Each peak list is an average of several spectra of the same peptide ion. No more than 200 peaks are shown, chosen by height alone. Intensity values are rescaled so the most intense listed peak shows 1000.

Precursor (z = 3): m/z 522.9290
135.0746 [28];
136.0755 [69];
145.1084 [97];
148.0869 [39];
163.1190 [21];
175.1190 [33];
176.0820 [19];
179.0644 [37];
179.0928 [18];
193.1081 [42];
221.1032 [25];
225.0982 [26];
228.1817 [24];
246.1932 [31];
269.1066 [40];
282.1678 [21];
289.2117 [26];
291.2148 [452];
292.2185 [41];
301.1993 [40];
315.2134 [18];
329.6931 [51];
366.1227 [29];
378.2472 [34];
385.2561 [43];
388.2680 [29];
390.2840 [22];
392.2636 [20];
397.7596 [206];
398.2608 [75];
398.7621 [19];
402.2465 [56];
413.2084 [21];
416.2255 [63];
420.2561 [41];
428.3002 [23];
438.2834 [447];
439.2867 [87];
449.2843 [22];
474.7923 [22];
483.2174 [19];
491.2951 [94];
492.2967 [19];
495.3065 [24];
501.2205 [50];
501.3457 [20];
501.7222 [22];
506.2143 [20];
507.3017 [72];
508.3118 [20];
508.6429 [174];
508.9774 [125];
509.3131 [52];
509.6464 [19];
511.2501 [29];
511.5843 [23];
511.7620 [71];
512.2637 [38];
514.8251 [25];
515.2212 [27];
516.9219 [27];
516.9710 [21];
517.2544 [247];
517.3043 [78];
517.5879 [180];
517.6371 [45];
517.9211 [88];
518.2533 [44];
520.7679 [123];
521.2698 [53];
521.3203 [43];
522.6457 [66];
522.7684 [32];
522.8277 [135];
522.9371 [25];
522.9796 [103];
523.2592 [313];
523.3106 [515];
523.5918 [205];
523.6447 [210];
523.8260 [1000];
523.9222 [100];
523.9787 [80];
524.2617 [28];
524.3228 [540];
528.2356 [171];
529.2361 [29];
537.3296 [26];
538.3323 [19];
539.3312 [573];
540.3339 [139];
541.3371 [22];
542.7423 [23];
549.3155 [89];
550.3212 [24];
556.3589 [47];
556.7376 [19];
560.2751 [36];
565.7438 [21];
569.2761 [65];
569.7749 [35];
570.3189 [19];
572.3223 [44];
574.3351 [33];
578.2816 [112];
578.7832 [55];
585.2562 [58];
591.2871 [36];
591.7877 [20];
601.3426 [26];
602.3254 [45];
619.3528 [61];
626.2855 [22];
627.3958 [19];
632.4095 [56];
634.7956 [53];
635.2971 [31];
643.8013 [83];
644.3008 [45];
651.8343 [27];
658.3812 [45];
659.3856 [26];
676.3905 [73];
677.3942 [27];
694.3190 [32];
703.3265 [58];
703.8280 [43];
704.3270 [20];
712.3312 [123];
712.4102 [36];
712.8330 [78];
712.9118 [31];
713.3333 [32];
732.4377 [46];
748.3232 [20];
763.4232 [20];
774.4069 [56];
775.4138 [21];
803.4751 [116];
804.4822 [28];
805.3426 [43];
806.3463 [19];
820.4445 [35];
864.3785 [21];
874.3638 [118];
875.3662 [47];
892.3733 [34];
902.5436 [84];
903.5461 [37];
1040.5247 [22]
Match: (itraq4)-HMNGYGSHTFK(itraq4) 99%
Molecular formula: C64[13C]6H103N19[15N]2O18S
What each peak is: 136.0755 [imm Y], 145.1084 [whole tag], 225.0982 [SH internal], 282.1678 [b1], 291.2148 [y1], 292.2185 [y1 13C], 329.6931 [y4-H2O++], 413.2084 [b2], 438.2834 [y2], 439.2867 [y2 13C], 506.2143 [b8-NH3++], 511.7620 [y8-H2O++], 512.2637 [y8-H2O++ 13C], 516.9219 [precursor-H2O+++], 517.2544 [precursor-NH3+++], 517.5879 [precursor-NH3+++ 13C], 517.9211 [precursor-NH3+++ 13C2], 518.2533 [precursor-NH3+++ 13C3], 520.7679 [y8++], 521.2698 [y8++ 13C], 521.3203 [y3-H2O], 522.9371 [precursor+++], 539.3312 [y3], 540.3339 [y3 13C], 541.3371 [y3 13C2], 556.7376 [b9-NH3++], 569.2761 [y9-NH3++], 569.7749 [y9-NH3++ 13C], 634.7956 [y10-NH3++], 635.2971 [y10-NH3++ 13C], 658.3812 [y4-H2O], 659.3856 [y4-H2O 13C], 676.3905 [y4], 677.3942 [y4 13C], 763.4232 [y5], 820.4445 [y6], 874.3638 [b7-NH3], 875.3662 [b7-NH3 13C], 1040.5247 [y8]

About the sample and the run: Species of origin: Plasmodium falciparum. These are HCD spectra.